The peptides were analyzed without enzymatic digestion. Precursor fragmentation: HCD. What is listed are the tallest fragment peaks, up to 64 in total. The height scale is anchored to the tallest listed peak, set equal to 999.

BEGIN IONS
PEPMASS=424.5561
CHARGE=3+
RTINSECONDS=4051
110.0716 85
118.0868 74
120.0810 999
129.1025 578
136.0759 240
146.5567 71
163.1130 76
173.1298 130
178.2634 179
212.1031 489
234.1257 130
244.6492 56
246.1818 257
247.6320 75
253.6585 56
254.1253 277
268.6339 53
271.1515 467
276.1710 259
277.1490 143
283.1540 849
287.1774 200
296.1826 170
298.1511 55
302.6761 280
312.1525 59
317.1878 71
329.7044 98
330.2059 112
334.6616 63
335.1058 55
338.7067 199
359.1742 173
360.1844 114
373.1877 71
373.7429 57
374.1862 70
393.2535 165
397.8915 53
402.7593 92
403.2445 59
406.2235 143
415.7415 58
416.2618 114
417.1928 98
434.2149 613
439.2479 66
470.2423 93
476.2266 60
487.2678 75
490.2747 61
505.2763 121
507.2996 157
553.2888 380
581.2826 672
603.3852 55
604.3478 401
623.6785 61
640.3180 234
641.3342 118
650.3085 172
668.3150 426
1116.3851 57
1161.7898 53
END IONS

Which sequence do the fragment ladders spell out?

Precursor m/z 424.5561, charge 3+, neutral mass 1270.646 Da.

The y series is read from the C-terminus and starts from water plus a proton (19.018):
y1 118.0868: +99.0690 = V
y2 246.1818: +128.0950 = K
y3 393.2535: +147.0717 = F
y4 507.2996: +114.0461 = N
y5 604.3478: +97.0482 = P
From the last y ion to the intact peptide (MH+): 667.31 = a gap of unknown composition

Starting from a proton (1.007), the b series reads from the N-terminus:
b2 271.1515: +270.1442 = a gap that may be N + R (this step gives no order)
b3 434.2149: +163.0634 = Y
b4 581.2826: +147.0677 = F
b5 668.3150: +87.0324 = S

Combined: [270.1442]YFSPNFKV. These steps give only the mass of each gap.

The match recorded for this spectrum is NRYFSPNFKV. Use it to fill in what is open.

- NR: calculated 270.144, observed 270.1442
The whole peptide comes to 1270.646 Da, against 1270.646 measured.

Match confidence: 99%
Assignments: 118.09 = y1+; 246.18 = y2+; 393.25 = y3+; 507.30 = y4+; 604.35 = y5+; 302.68 = y5++; 271.15 = b2+; 434.21 = b3+; 581.28 = b4+; 668.32 = b5+; 334.66 = b5++; 254.13 = b2-NH3+; 417.19 = b3-NH3+; 650.31 = b5-H2O+; 374.19 = b6-H2O++; 406.22 = a3+; 553.29 = a4+; 640.32 = a5+; 212.10 = internal-PN; 276.17 = internal-FK; 359.17 = internal-PNF; 487.27 = internal-PNFK; 120.08 = imm(F); 136.08 = imm(Y)